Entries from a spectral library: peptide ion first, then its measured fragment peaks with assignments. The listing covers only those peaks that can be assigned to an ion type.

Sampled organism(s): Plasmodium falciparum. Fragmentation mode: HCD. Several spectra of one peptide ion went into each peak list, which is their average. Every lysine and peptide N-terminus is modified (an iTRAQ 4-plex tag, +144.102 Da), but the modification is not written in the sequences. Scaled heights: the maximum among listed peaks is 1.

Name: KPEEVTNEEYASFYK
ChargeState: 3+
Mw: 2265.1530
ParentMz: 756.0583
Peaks
136.076 [0.58] [Y immonium] / 145.109 [0.18] [intact tag] / 207.113 [0.15] [internal YA-CO] / 216.098 [0.15] [internal TN] / 235.108 [0.09] [internal YA] / 244.094 [0.13] [internal NE] / 291.215 [0.98] [y1] / 322.205 [0.17] [b3 2+] / 356.147 [0.11] [internal PEE] / 373.137 [0.10] [internal NEE]
386.727 [0.72] [b4 2+] / 417.307 [0.37] [b1] / 436.261 [0.39] [b5 2+] / 454.279 [1.00] [y2] / 477.780 [0.35] [b6-H2O 2+] / 486.785 [0.21] [b6 2+] / 534.802 [0.22] [b7-H2O 2+] / 543.807 [0.46] [b7 2+] / 599.818 [0.11] [b8-NH3 2+] / 601.349 [0.45] [y3]
608.328 [0.59] [b8 2+] / 643.404 [0.13] [b3] / 664.338 [0.19] [b9-NH3 2+] / 672.850 [0.54] [b9 2+] / 688.381 [0.89] [y4] / 754.381 [0.11] [b10 2+] / 759.418 [0.62] [y5] / 772.446 [0.37] [b4] / 871.516 [0.25] [b5] / 922.482 [0.35] [y6]
954.554 [0.11] [b6-H2O] / 972.564 [0.08] [b6] / 1051.525 [0.12] [y7] / 1086.607 [0.08] [b7]
How sure: 99%